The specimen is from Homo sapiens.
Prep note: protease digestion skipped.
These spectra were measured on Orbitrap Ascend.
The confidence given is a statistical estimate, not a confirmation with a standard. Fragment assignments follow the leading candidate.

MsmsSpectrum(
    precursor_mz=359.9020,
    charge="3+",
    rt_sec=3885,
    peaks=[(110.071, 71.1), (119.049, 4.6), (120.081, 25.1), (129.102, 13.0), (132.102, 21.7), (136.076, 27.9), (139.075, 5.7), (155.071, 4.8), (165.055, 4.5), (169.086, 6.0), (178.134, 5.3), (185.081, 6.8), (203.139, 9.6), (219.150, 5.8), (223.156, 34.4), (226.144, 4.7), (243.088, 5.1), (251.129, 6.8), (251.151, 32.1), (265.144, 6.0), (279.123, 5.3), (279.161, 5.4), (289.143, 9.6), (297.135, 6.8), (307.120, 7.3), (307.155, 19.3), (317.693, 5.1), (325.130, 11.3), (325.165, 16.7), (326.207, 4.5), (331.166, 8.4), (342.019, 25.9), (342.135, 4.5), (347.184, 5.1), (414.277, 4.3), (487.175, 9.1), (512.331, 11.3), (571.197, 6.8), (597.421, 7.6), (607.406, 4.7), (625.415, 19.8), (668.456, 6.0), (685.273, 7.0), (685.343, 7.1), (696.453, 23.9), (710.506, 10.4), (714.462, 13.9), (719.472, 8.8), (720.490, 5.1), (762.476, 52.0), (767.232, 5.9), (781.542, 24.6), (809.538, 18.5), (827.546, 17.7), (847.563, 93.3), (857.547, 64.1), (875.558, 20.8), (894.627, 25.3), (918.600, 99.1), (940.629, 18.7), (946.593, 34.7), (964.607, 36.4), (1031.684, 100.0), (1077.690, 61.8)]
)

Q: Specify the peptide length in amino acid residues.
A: The peptide has 9 residues.

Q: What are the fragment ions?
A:
110.071,imm(H)
132.102,y1
203.139,y2
223.156,a2
251.151,b2
317.693,b5^2
347.184,b3-H2O
414.277,y7^2
512.331,internal NLRK
762.476,b6
827.546,y7
847.563,a7
857.547,b7-H2O
875.558,b7
918.600,a8
940.629,y8
946.593,b8
1077.690,prec

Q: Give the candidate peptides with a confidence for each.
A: HLNLRKIAL
Assignment confidence: firm

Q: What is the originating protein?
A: TATA box-binding protein-like 1 (TBPL1, P62380), residues 25 to 33.

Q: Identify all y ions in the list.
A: y1, y2, y7 and y8.

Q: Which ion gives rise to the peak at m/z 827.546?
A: m/z: 827.546 | Ion: y7 | Description: the last 7 residues (NLRKIAL), charge 1+

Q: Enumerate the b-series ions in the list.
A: b2, b5, b6, b7 and b8.